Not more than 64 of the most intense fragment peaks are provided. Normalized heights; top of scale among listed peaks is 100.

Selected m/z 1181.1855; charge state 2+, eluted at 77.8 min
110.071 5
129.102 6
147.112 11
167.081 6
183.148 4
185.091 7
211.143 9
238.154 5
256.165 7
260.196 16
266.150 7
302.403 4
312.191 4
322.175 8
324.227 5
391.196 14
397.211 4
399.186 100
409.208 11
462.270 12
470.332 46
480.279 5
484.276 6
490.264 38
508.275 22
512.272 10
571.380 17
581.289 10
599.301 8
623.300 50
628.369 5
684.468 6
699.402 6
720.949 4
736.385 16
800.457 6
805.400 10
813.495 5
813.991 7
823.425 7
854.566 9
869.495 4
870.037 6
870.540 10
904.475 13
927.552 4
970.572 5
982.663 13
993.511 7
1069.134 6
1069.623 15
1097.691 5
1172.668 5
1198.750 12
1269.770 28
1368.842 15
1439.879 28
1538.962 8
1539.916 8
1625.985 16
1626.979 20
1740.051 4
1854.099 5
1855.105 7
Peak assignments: {"147.112": "y1 +K", "260.196": "y2 +I", "470.332": "y4 +PI", "571.380": "y5 +T", "684.468": "y6 +I", "854.566": "y8 +GL", "982.663": "y9 +K", "1097.691": "y10 +D", "1198.750": "y11 +T", "1269.770": "y12 +A", "1368.842": "y13 +V", "1439.879": "y14 +A", "1538.962": "y15 +V", "1625.985": "y16 +S", "813.495": "y16^2", "870.037": "y17^2 +I", "1854.099": "y18 +D", "927.552": "y18^2", "1069.134": "y21^2 +PSV", "322.175": "b3 +[Gln->pyro-Glu]-QLP", "409.208": "b4 +S", "508.275": "b5 +V", "623.300": "b6 +D", "736.385": "b7 +I", "823.425": "b8 +S", "993.511": "b10 +VA", "129.102": "y1-H2O", "391.196": "b4-H2O", "490.264": "b5-H2O", "805.400": "b8-H2O", "904.475": "b9-H2O", "480.279": "a5", "1172.668": "p-NH3^2", "167.081": "int PS-H2O", "183.148": "int LP-CO", "185.091": "int PS", "211.143": "int LP", "312.191": "int ITP", "324.227": "int PII", "399.186": "int PSVD", "512.272": "int PSVDI", "599.301": "int PSVDIS", "813.991": "y16^2 M+1", "870.540": "y17^2 M+1", "1626.979": "y16 M+1", "1855.105": "y18 M+1"}
Possible peptides:
- [Gln->pyro-Glu]-QLPSVDISVAVATDKGLITPIIK (confident)
Modified residues: cyclisation to pyroglutamate on the N-terminus | Theoretical neutral mass: 2360.3567 Da | Mass error: -0.1 ppm | Intensity explained: 85% | Cleavages seen: 19 of 22 | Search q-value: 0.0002 | Precursor neutral mass: 2360.356 Da

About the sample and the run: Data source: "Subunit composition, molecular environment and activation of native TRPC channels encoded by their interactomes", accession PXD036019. Organisms in this study: Mus musculus and Rattus norvegicus. Sample conditions: material: brain plasma membrane-enriched fraction; genotype: TRPC1 knockout; treatment: affinity purification with anti-TRPC1 antibodies (1A+1B); extract: solubilised in ComplexioLyte CL-91. Protease for the digest: trypsin.